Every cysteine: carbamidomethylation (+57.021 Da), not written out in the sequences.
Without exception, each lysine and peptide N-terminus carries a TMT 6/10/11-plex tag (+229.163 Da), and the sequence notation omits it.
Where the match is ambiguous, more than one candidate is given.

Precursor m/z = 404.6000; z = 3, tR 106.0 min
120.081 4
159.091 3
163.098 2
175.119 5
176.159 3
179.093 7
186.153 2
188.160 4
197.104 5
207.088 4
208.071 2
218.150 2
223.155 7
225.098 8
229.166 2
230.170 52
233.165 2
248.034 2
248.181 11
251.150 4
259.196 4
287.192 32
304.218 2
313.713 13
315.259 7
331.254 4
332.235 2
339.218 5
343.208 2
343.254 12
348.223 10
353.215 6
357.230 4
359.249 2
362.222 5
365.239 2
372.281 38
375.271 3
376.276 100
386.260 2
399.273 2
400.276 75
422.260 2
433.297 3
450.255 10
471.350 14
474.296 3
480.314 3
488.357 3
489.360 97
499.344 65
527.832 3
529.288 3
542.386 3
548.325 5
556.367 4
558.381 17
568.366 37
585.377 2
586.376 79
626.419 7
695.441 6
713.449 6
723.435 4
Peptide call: GIVSHLK, probability 99%
Formula: C50[13C]8H100N12[15N]2O13 | Precursor mass error: -1.8 ppm | Protein: Protein disulfide-isomerase A3 (PDIA3, P30101) | Species: Homo sapiens | Specificity: one end was not made by the enzyme
Peak labels:
- 376.276: y1
- 489.360: y2
- 586.376: b4
- 400.276: b2
- 499.344: b3
- 230.170: tag ion
- 372.281: a2
- 568.366: b4-H2O
- 287.192: b1
- 558.381: a4
- 471.350: a3
- 313.713: y3++
- 348.223: y4-H2O++
- 225.098: SH internal
- 626.419: y3
- 223.155: HL-CO internal
- 695.441: y4-H2O
- 713.449: y4
- 353.215: b5-H2O++
- 197.104: SH-CO internal
- 362.222: b5++
- 251.150: HL internal
- 259.196: a1
- 357.230: y4++
- 207.088: SH-H2O internal
- 723.435: b5
- 359.249: y1-NH3

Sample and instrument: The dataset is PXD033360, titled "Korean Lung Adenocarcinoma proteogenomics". Species: Homo sapiens. Sample details: material: lung tissue; clinical group: never-smoker lung adenocarcinoma without EGFR or ALK alteration; extract: tryptic peptides, high-pH reversed-phase fraction, global proteome; fraction: 22. Digested with trypsin. Which instrument and fragmentation? Q Exactive and HCD.